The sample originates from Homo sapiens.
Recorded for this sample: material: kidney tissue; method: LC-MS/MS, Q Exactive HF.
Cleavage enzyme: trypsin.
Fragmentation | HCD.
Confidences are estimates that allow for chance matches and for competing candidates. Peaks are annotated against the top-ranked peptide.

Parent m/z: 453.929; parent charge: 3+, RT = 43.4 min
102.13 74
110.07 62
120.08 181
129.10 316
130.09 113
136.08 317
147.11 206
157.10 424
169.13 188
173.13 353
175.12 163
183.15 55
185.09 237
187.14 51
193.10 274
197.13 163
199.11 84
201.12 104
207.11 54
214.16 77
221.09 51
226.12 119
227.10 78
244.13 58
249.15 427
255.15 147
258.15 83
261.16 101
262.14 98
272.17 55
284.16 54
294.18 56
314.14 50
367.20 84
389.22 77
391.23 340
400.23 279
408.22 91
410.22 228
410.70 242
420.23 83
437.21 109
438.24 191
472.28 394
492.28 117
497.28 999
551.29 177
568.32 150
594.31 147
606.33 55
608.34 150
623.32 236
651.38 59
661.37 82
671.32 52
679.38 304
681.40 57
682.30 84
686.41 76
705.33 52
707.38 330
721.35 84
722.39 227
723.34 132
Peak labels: 175.12 (y1), 272.17 (y2), 400.23 (y4), 497.28 (y5), 249.15 (y5 2+), 568.32 (y6), 681.40 (y7), 608.34 (b6), 679.38 (b7), 255.15 (y2-NH3), 661.37 (b7-H2O), 214.16 (a2), 651.38 (a7), 226.12 (internal APG), 244.13 (internal TAA), 367.20 (internal PPTA), 438.24 (internal PPTAA)
Best hit: QLPPTAALAPGAPR [0.99]
Modifications: none
Formula: C61H102N18O17
Explained intensity: 32%
Cleavages seen: 7 of 13
Protein match: Constitutive coactivator of PPAR-gamma-like protein 2 (FAM120C, Q9NX05)
Residues: 42-55
Observed mass: 1358.765 Da
Order taken from the database: Q1-A6, G11-A12